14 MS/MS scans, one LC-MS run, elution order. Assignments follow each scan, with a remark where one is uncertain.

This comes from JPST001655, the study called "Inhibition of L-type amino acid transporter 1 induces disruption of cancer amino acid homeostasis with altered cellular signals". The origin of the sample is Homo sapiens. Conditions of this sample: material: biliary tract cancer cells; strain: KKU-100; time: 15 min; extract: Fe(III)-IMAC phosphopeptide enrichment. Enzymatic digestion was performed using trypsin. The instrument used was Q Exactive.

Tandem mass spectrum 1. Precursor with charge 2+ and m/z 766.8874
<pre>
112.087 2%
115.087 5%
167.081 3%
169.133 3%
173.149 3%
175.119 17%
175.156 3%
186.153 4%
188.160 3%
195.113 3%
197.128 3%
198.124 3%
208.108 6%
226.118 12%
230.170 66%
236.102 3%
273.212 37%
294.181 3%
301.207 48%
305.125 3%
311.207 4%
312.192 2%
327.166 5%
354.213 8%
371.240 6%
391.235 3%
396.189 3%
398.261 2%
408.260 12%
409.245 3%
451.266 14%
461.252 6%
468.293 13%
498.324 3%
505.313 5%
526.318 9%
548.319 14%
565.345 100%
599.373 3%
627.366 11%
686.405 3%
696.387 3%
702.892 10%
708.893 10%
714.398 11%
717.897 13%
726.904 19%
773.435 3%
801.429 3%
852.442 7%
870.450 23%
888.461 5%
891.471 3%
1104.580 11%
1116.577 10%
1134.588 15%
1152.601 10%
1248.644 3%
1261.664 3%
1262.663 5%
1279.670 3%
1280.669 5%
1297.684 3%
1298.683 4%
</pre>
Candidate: [TMT6plex]-APQTSSS[Phospho]PPPVR (98%)
Monoisotopic mass: 1531.7599 Da
Bond coverage: 10 of 11
Source protein: Serine/arginine repetitive matrix protein 1 (SRRM1, Q8IYB3)
Protein positions: 690-701
Neutral mass: 1531.760 Da
Order not shown by the fragments: P10-V11
What each peak is:
565.345,y5
230.170,intact tag
301.207,b1
273.212,a1
870.450,b7-H3PO4
175.119,y1
1134.588,y11-H3PO4
451.266,y4-NH3
548.319,y5-NH3
717.897,parent-H3PO4++
468.293,y4
226.118,internal PQ
627.366,b4
714.398,b5
526.318,b3
354.213,y3-NH3
371.240,y3
327.166,internal PQT
696.387,b5-H2O
195.113,internal PP
686.405,a5
801.429,b6
498.324,a3
169.133,internal PV-CO
599.373,a4
198.124,internal PQ-CO
197.128,internal PV
773.435,a6
391.235,internal PPPV
294.181,internal PPV
398.261,b2
112.087,immonium R-NH3

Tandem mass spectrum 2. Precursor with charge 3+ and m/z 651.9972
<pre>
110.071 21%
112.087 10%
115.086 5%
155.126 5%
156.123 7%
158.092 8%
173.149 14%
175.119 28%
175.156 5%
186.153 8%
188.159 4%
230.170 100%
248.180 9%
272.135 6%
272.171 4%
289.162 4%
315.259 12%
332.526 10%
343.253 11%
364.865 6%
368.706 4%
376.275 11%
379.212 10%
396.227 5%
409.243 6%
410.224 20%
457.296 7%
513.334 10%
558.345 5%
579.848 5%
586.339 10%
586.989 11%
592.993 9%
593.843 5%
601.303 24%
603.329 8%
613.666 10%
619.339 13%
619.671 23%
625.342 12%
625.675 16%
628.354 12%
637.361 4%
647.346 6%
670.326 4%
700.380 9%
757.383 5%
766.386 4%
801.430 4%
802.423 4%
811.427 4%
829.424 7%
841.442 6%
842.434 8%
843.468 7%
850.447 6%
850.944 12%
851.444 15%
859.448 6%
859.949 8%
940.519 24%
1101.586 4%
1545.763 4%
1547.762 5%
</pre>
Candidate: [TMT6plex]-INENEK[TMT6plex]S[Phospho]PSQNR (99%)
Monoisotopic mass: 1952.9723 Da
Bond coverage: 9 of 11
Source protein: Fizzy-related protein homolog (FZR1, Q9UM11)
Protein positions: 64-75
Neutral mass: 1952.970 Da
Order not shown by the fragments: P8-Q10
What each peak is:
230.170,intact tag
175.119,y1
601.303,y5
619.671,parent-H3PO4+++ iso1
619.339,parent-H3PO4+++
628.354,b7-H3PO4++
315.259,a1
343.253,b1
112.087,immonium R-NH3
586.339,b3
700.380,b4
158.092,y1-NH3
457.296,b2
829.424,b5
272.135,y2-NH3
841.442,b11-H3PO4++
593.843,b6++
558.345,a3
757.383,y11-H3PO4++
670.326,y6-H3PO4
801.430,a5
289.162,y2

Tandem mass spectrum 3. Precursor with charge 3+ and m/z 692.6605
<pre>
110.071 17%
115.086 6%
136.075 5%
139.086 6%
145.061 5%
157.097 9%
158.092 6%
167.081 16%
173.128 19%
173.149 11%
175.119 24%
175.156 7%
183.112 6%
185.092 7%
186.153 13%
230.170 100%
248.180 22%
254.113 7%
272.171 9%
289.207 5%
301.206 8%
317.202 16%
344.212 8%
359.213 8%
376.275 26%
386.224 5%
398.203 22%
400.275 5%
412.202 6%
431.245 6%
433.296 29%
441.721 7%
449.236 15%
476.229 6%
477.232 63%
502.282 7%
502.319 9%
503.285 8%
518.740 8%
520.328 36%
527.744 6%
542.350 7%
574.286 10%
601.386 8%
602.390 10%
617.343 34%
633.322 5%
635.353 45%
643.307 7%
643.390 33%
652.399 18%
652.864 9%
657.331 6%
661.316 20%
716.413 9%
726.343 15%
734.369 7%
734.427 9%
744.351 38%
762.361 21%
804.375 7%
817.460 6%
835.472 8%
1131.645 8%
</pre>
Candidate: [TMT6plex]-SC[Carbamidomethyl]PSTPS[Phospho]SGATVDSGK[TMT6plex] (45%); alternatively [TMT6plex]-SC[Carbamidomethyl]PSTPSS[Phospho]GATVDSGK[TMT6plex] (40%); alternatively [TMT6plex]-SC[Carbamidomethyl]PST[Phospho]PSSGATVDSGK[TMT6plex] (5%); alternatively [TMT6plex]-SC[Carbamidomethyl]PSTPSSGAT[Phospho]VDSGK[TMT6plex] (5%)
The doubt is over which residue is modified.
Source protein: [F-actin]-monooxygenase MICAL3 (MICAL3, Q7RTP6)
Protein positions: 1759-1774
Neutral mass: 2074.960 Da
What each peak is for the first candidate:
230.170,intact tag
477.232,b2
635.353,y4
744.351,b5-H2O
520.328,y3
617.343,y4-H2O
433.296,y2
376.275,y1
762.361,b5
661.316,b4
167.081,internal PS-H2O
317.202,b1
449.236,a2
574.286,b3
502.319,y3-H2O
716.413,y5-H2O
734.427,y5
157.097,internal PS-CO
835.472,y6
734.369,a5
643.307,b4-H2O
185.092,internal PS
817.460,y6-H2O
289.207,a1
633.322,a4
145.061,internal SG

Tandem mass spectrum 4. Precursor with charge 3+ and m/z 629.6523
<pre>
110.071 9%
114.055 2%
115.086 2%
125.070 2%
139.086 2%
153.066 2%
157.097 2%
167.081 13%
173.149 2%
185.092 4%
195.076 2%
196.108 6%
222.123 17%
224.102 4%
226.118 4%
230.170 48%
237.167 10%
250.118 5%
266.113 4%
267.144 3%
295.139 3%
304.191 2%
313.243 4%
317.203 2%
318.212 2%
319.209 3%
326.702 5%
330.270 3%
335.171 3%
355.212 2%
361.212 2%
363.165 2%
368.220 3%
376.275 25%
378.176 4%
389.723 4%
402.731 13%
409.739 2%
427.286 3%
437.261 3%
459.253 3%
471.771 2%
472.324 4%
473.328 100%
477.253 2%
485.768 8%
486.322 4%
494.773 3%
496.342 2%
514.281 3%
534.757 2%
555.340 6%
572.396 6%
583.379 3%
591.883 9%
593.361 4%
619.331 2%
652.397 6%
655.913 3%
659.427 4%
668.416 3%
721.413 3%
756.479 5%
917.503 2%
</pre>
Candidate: [Acetyl]-ATS[Phospho]PQK[TMT6plex]S[Phospho]PSVPK[TMT6plex] (70%); alternatively [Acetyl]-AT[Phospho]SPQK[TMT6plex]S[Phospho]PSVPK[TMT6plex] (25%)
The doubt is over which residue is modified.
Source protein: Alpha-parvin (PARVA, Q9NVD7)
Protein positions: 2-13
Neutral mass: 1885.935 Da
What each peak is for the first candidate:
473.328,y2
230.170,intact tag
376.275,y1
237.167,y2++
591.883,y7-H3PO4++
572.396,y3
756.479,y5
659.427,y4
655.913,y8-H3PO4++
583.379,internal PQK[TMT6plex]
114.055,b1

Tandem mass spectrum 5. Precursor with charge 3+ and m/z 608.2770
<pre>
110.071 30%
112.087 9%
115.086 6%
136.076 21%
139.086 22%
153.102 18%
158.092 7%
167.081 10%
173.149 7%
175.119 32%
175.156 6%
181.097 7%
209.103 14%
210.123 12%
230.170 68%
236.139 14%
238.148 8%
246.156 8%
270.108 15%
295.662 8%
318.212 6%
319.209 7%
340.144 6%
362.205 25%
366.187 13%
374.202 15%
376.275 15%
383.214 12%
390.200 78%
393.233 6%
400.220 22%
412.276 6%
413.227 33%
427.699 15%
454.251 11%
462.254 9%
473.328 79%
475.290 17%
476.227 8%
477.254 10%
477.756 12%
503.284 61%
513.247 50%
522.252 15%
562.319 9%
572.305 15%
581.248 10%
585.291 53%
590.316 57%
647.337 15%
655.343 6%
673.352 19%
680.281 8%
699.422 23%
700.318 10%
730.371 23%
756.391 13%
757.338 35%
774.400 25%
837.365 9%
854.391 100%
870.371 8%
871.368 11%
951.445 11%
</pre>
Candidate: [TMT6plex]-C[Carbamidomethyl]LSTT[Phospho]PPGDMAHAR (85%); alternatively [TMT6plex]-C[Carbamidomethyl]LST[Phospho]TPPGDMAHAR (10%)
The doubt is over which residue is modified.
Monoisotopic mass: 1821.8106 Da
Bond coverage: 12 of 13
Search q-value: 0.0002
Source protein: Uncharacterized protein KIAA1671 (KIAA1671, Q9BY89)
Protein positions: 631-644
Neutral mass: 1821.809 Da
Order not shown by the fragments: T4-T5
What each peak is for the first candidate:
854.391,y8
390.200,b1
230.170,intact tag
503.284,b2
590.316,b3
585.291,y5
757.338,y7
175.119,y1
110.071,immonium H
362.205,a1
774.400,b5-H3PO4
673.352,b4-H2O
475.290,a2
427.699,y8++
572.305,b3-H2O
270.108,internal PGD
209.103,internal AH
366.187,y3-NH3
383.214,y3
951.445,y9
454.251,y4
700.318,y6
837.365,y8-NH3
112.087,immonium R-NH3
562.319,a3
246.156,y2
476.227,y9++
158.092,y1-NH3
340.144,internal MAH

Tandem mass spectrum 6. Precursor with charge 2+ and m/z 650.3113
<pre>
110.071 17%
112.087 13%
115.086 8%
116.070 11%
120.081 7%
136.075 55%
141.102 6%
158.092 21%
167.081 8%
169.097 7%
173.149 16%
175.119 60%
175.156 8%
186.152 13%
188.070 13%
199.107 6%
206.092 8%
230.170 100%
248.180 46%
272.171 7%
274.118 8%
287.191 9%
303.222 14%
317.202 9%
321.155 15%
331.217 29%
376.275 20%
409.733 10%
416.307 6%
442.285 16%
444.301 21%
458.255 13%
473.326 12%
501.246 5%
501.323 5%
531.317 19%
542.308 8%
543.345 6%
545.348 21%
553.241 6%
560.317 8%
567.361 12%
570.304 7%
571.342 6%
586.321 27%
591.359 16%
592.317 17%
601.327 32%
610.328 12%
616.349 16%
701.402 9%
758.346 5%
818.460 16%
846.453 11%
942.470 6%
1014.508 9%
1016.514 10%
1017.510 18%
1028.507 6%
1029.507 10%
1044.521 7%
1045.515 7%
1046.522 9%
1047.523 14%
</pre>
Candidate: [TMT6plex]-TITSS[Phospho]YYR (65%); alternatively [TMT6plex]-TITS[Phospho]SYYR (30%)
The doubt is over which residue is modified.
Neutral mass: 1298.608 Da
What each peak is for the first candidate:
230.170,intact tag
175.119,y1
136.075,immonium Y
601.327,parent-H3PO4++
331.217,b1
158.092,y1-NH3
545.348,b3
444.301,b2
321.155,y2-NH3
303.222,a1
112.087,immonium R-NH3
701.402,b5-H3PO4
416.307,a2
501.246,y3
758.346,y6-H3PO4

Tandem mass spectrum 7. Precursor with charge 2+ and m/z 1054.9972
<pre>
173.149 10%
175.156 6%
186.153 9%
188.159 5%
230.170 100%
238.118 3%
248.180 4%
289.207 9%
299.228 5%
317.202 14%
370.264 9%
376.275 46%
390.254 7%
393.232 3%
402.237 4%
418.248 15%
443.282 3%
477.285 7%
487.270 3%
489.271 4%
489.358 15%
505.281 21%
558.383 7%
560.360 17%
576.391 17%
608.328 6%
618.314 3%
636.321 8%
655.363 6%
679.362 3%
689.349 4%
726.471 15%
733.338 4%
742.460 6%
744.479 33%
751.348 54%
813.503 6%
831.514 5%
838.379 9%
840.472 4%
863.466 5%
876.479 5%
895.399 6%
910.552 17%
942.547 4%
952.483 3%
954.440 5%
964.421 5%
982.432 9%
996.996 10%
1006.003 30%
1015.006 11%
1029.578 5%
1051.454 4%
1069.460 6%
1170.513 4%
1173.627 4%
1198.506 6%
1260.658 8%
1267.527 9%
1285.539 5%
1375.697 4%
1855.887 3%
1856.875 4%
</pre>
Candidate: [TMT6plex]-STSMDSGSSES[Phospho]PASLK[TMT6plex] (98%)
Monoisotopic mass: 2107.9750 Da
Bond coverage: 14 of 15
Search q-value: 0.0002
Source protein: Intersectin-1 (ITSN1, Q15811)
Protein positions: 976-991
Neutral mass: 2107.980 Da
Order not shown by the fragments: P12-A13
What each peak is:
230.170,intact tag
751.348,b5
376.275,y1
744.479,y5
1006.003,parent-H3PO4++
505.281,b3
576.391,y3
726.471,y5-H2O
489.358,y2
418.248,b2
317.202,b1
1267.527,b11-H3PO4
289.207,a1
838.379,b6
982.432,b8
1260.658,y11-H3PO4
636.321,b4
558.383,y3-H2O
390.254,a2
477.285,a3
1198.506,b10
608.328,a4
813.503,y6-H3PO4
895.399,b7
1069.460,b9
954.440,a8
964.421,b8-H2O
1029.578,y8-H3PO4
733.338,b5-H2O
1375.697,y12-H3PO4
1173.627,y10-H3PO4
1051.454,b9-H2O
942.547,y7-H3PO4
1170.513,a10
618.314,b4-H2O
487.270,b3-H2O

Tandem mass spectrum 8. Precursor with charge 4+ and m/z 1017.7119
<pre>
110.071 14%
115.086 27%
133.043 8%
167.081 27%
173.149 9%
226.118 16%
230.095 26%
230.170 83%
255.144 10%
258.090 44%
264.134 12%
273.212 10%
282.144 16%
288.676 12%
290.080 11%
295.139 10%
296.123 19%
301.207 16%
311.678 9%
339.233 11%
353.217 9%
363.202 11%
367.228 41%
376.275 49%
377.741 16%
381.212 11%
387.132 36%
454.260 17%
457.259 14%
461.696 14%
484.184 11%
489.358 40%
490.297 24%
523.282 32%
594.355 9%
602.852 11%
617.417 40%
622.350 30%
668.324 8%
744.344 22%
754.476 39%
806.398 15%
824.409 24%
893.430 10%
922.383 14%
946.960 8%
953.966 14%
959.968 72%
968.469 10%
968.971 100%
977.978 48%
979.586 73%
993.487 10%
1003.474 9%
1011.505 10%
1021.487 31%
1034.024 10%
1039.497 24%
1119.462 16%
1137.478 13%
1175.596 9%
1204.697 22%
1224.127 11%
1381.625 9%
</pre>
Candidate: [TMT6plex]-HSS[Phospho]VSDSQPC[Carbamidomethyl]EPPSVGTEYSQGAS[Phospho]PQPQHQLK[TMT6plex] (45%); alternatively [TMT6plex]-HSS[Phospho]VSDSQPC[Carbamidomethyl]EPPSVGTEYS[Phospho]QGASPQPQHQLK[TMT6plex] (20%); alternatively [TMT6plex]-HSS[Phospho]VSDSQPC[Carbamidomethyl]EPPSVGT[Phospho]EYSQGASPQPQHQLK[TMT6plex] (15%)
The doubt is over which residue is modified.
Neutral mass: 4066.818 Da
What each peak is for the first candidate:
230.170,intact tag
979.586,y6
376.275,y1
258.090,internal PC[Carbamidomethyl]
367.228,b1
489.358,y2
617.417,y3
754.476,y4
387.132,internal PC[Carbamidomethyl]E
523.282,b3-H3PO4
622.350,b4-H3PO4
230.095,internal PC[Carbamidomethyl]-CO
824.409,b6-H3PO4
490.297,y6++
1039.497,b8-H3PO4
1204.697,y8
454.260,b2
282.144,internal PPS
226.118,internal QP
1119.462,b8-H2O
377.741,y4++
461.696,b6++
110.071,immonium H
922.383,b6
1137.478,b8
264.134,internal PPS-H2O
602.852,y8++
484.184,internal PC[Carbamidomethyl]EP
381.212,internal PPSV
339.233,a1
290.080,internal C[Carbamidomethyl]E
1224.127,y21-H3PO4++
1034.024,y17-H3PO4++
1175.596,y20-H3PO4++
311.678,b4-H3PO4++
133.043,immonium C(cam)

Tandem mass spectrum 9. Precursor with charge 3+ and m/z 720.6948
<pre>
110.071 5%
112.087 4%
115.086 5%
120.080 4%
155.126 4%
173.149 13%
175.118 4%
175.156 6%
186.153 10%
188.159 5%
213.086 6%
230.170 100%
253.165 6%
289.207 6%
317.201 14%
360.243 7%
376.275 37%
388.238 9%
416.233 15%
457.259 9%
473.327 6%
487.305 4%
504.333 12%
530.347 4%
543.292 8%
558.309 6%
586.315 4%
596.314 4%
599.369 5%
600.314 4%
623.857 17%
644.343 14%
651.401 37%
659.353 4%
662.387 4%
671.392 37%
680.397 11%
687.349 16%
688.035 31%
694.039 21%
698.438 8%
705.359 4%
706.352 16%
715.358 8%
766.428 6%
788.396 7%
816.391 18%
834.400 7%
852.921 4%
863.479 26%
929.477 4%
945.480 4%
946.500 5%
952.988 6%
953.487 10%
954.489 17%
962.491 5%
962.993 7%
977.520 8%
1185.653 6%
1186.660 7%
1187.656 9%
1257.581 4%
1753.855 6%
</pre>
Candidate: [TMT6plex]-SAS[Phospho]TEELRNPDFQK[TMT6plex] (70%); alternatively [TMT6plex]-SAST[Phospho]EELRNPDFQK[TMT6plex] (25%)
The doubt is over which residue is modified.
Source protein: KN motif and ankyrin repeat domain-containing protein 1 (KANK1, Q14678)
Protein positions: 879-892
Neutral mass: 2159.063 Da
What each peak is for the first candidate:
230.170,intact tag
651.401,y3
376.275,y1
688.035,parent-H3PO4+++
863.479,y5
816.391,b6-H3PO4
623.857,y8++
687.349,b5-H3PO4
706.352,b11-H3PO4++
317.201,b1
504.333,y2
388.238,b2
457.259,b3-H3PO4
977.520,y6
543.292,b8-H3PO4++
360.243,a2
766.428,y4
289.207,a1
213.086,internal PD
558.309,b4-H3PO4
112.087,immonium R-NH3
487.305,y2-NH3
929.477,b7-H3PO4
600.314,b9-H3PO4++
120.080,immonium F

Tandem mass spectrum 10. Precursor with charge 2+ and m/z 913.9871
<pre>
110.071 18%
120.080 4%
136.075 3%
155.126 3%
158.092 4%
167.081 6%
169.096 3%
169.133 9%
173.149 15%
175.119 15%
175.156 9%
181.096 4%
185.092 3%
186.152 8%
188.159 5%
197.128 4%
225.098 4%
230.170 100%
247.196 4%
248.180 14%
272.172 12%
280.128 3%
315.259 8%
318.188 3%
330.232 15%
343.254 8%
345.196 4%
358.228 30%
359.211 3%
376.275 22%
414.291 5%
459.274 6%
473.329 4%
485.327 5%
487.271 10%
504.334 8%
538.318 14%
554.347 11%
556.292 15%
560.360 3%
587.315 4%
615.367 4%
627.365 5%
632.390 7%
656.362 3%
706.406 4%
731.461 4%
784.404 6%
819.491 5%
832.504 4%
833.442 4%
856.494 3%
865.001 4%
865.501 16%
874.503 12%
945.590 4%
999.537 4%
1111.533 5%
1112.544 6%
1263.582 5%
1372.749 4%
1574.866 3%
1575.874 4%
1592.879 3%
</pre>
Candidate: [TMT6plex]-QES[Phospho]VELTVQQK[TMT6plex] (99%)
Monoisotopic mass: 1825.9592 Da
Bond coverage: 8 of 10
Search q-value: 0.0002
Source protein: FYVE, RhoGEF and PH domain-containing protein 1 (FGD1, P98174)
Protein positions: 363-373
Neutral mass: 1825.960 Da
Order not shown by the fragments: S3-E5
What each peak is:
230.170,intact tag
358.228,b1
376.275,y1
556.292,b3-H3PO4
330.232,a1
487.271,b2
504.334,y2
632.390,y3
784.404,b5-H3PO4
459.274,a2
832.504,y5
615.367,y3-NH3
945.590,y6
865.001,parent-H3PO4++
731.461,y4

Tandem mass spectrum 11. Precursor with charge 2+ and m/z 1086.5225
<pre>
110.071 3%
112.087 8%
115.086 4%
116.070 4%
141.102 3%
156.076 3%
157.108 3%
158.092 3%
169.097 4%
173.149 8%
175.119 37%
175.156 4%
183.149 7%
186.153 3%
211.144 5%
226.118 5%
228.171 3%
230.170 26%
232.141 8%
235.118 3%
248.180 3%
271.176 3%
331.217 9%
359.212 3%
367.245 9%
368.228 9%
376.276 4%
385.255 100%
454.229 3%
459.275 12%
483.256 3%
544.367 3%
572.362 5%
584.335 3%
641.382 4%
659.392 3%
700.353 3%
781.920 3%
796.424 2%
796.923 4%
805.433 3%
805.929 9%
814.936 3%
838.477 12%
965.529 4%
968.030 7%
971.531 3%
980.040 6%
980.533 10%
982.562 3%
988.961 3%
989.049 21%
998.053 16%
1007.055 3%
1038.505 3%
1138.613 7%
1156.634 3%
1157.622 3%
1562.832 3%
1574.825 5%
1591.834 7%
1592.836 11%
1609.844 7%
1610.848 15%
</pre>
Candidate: [TMT6plex]-TQLSQGRS[Phospho]S[Phospho]PQLDPLR (55%); alternatively [TMT6plex]-TQLS[Phospho]QGRSS[Phospho]PQLDPLR (30%); alternatively [TMT6plex]-TQLS[Phospho]QGRS[Phospho]SPQLDPLR (5%)
The doubt is over which residue is modified.
Source protein: Protein LSM14 homolog A (LSM14A, Q8ND56)
Protein positions: 175-190
Neutral mass: 2171.030 Da
What each peak is for the first candidate:
385.255,y3
175.119,y1
230.170,intact tag
838.477,y7
459.275,b2
331.217,b1
367.245,y3-H2O
368.228,y3-NH3
112.087,immonium R-NH3
183.149,internal PL-CO
226.118,internal PQ
572.362,b3
211.144,internal PL
641.382,b4-H2O
544.367,a3
158.092,y1-NH3
454.229,internal PQLD
271.176,y2-NH3
659.392,b4
157.108,y1-H2O
982.562,b7-H2O
483.256,y4-NH3

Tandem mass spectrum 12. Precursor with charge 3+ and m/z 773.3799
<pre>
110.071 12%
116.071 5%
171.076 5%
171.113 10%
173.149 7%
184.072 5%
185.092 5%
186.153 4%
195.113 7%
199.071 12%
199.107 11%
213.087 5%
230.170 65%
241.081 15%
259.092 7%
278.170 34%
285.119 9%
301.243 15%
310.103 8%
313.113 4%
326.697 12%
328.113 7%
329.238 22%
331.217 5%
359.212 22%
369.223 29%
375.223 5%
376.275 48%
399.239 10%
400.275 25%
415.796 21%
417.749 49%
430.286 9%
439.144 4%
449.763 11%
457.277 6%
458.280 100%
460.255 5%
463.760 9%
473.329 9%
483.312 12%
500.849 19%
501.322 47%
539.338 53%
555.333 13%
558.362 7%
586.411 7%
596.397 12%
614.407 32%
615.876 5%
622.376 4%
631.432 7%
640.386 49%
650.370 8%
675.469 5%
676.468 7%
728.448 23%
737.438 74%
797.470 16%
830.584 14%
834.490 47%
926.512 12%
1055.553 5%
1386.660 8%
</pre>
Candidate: [TMT6plex]-VATLNS[Phospho]EEESDPPTYK[TMT6plex] (99%)
Monoisotopic mass: 2317.1132 Da
Bond coverage: 10 of 15
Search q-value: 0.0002
Source protein: Vigilin (HDLBP, Q00341)
Protein positions: 26-41
Neutral mass: 2317.118 Da
Order not shown by the fragments: S6-D11
What each peak is:
737.438,y4
230.170,intact tag
539.338,y2
417.749,y5++
640.386,y3
376.275,y1
501.322,b3
834.490,y5
614.407,b4
369.223,y4++
400.275,b2
728.448,b5
329.238,b1
797.470,b6-H3PO4
301.243,a1
241.081,internal EE-H2O
483.312,b3-H2O
926.512,b7-H3PO4
596.397,b4-H2O
199.107,internal PT
171.113,internal PT-CO
473.329,a3
1386.660,b11-H3PO4
259.092,internal EE
586.411,a4
195.113,internal PP
1055.553,b8-H3PO4
185.092,internal DP-CO
213.087,internal DP
622.376,y3-H2O

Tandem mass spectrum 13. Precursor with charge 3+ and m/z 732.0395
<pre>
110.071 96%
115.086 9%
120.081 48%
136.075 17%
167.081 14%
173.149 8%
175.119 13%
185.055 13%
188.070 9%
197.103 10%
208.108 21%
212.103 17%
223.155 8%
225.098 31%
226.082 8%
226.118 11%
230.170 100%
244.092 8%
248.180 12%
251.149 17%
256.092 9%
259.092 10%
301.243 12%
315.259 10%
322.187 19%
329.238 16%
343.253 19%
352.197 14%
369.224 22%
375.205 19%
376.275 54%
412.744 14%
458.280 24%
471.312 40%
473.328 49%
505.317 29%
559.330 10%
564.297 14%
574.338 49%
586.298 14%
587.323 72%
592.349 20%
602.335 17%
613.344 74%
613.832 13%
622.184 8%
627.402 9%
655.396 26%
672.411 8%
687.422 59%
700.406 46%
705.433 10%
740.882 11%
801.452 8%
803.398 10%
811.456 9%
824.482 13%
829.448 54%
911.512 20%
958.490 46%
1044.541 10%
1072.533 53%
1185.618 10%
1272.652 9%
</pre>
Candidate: [TMT6plex]-VEELEENISHLS[Phospho]EK[TMT6plex] (99%)
Monoisotopic mass: 2193.0972 Da
Bond coverage: 11 of 13
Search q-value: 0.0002
Source protein: Formin-like protein 2 (FMNL2, Q96PY5)
Protein positions: 395-408
Neutral mass: 2193.097 Da
Order not shown by the fragments: H10-S12
What each peak is:
230.170,intact tag
110.071,immonium H
587.323,b3
687.422,y4-H3PO4
376.275,y1
829.448,b5
1072.533,b7
574.338,y3-H3PO4
958.490,b6
700.406,b4
225.098,internal SH
505.317,y2
458.280,b2
911.512,y6-H3PO4
251.149,internal HL
329.238,b1
412.744,y5-H3PO4++
824.482,y5-H3PO4
301.243,a1
559.330,a3
197.103,internal SH-CO
1185.618,b8
1044.541,a7
259.092,internal EE
1272.652,b9
672.411,a4
801.452,a5
223.155,internal HL-CO
244.092,internal EN
226.082,internal EN-H2O

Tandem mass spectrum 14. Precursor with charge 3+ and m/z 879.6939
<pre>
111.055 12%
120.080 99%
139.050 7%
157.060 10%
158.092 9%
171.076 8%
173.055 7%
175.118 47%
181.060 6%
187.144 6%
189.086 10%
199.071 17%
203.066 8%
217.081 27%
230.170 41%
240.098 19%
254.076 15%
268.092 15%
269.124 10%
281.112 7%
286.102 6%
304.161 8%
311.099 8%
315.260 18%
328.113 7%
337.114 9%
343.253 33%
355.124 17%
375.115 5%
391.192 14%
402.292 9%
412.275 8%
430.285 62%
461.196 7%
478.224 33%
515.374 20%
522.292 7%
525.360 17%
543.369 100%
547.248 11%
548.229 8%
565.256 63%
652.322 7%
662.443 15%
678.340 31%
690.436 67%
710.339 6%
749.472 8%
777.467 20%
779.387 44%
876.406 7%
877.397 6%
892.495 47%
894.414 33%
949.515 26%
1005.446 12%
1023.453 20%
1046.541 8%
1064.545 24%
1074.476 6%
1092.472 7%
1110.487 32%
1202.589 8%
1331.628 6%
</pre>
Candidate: [TMT6plex]-LSLFSDGDS[Phospho]S[Phospho]ESEDTLSSSER (85%); alternatively [TMT6plex]-LSLFSDGDSS[Phospho]ES[Phospho]EDTLSSSER (5%); alternatively [TMT6plex]-LSLFSDGDS[Phospho]SES[Phospho]EDTLSSSER (5%)
The doubt is over which residue is modified.
Monoisotopic mass: 2636.0619 Da
Bond coverage: 18 of 20
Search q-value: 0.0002
Source protein: Serine/threonine-protein kinase VRK3 (VRK3, Q8IV63)
Protein positions: 74-94
Neutral mass: 2636.060 Da
Order not shown by the fragments: S9-E11
What each peak is for the first candidate:
543.369,b3
120.080,immonium F
690.436,b4
565.256,y5
430.285,b2
892.495,b6
175.118,y1
779.387,y7
230.170,intact tag
478.224,y4
343.253,b1
894.414,y8
1110.487,y10
678.340,y6
217.081,internal ES
949.515,b7
1064.545,b8
515.374,a3
1023.453,y9
777.467,b5
315.260,a1
199.071,internal ES-H2O
525.360,b3-H2O
662.443,a4
391.192,y3
1005.446,y9-H2O
547.248,y5-H2O
189.086,internal ES-CO
158.092,y1-NH3
402.292,a2
304.161,y2
749.472,a5
203.066,internal SD
548.229,y5-NH3
412.275,b2-H2O
1046.541,b8-H2O
461.196,y4-NH3
876.406,y8-H2O
173.055,internal DG
1092.472,y10-H2O
375.115,internal SDGD